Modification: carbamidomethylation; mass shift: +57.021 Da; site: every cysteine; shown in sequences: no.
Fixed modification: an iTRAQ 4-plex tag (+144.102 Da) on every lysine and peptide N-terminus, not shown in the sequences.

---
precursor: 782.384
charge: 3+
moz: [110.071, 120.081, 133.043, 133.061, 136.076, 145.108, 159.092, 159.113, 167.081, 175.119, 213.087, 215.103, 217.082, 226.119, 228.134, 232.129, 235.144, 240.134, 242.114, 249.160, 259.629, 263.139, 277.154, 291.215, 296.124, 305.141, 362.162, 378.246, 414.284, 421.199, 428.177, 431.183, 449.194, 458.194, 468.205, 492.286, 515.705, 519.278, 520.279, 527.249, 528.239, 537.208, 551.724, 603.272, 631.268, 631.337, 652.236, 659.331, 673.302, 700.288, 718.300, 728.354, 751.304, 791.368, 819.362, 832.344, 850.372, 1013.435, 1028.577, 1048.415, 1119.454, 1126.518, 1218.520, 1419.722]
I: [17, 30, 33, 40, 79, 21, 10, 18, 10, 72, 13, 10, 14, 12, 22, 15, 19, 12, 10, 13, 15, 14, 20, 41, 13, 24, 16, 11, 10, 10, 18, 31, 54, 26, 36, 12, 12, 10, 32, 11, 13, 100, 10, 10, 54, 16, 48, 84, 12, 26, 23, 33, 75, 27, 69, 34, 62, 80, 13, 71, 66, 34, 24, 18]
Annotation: 133.061 (y1 +N); 232.129 (y2 +V); 362.162 (b2 +GC); 449.194 (b3 +S); 659.331 (b5 +PI); 819.362 (b6 +C); 215.103 (y2-NH3); 431.183 (b3-H2O); 528.239 (b4-H2O); 421.199 (a3); 631.337 (a5); 791.368 (a6); 133.043 (imm(C(cam))); 145.108 (whole tag)
First choice: GCSPICPSENVNLNLGVASVN
Match probability: 90%
Could also be: none close
PTMs: only the fixed ones
Molecular formula: C94[13C]3H161N28[15N]O34S2
Theoretical neutral mass: 2344.1273 Da
Matched intensity: 23%
Bonds covered: 6 of 20
Protein's organism: Mus musculus
Neutral mass: 2344.130 Da
Specificity: one end was not made by the enzyme

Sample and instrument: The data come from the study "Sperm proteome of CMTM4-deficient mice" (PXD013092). Organism: Mus musculus. Conditions of this sample: material: sperm; itraq mix: Cmtm4 knockout and wild type. The digesting enzyme was trypsin. The mass spectrometer was Q Exactive.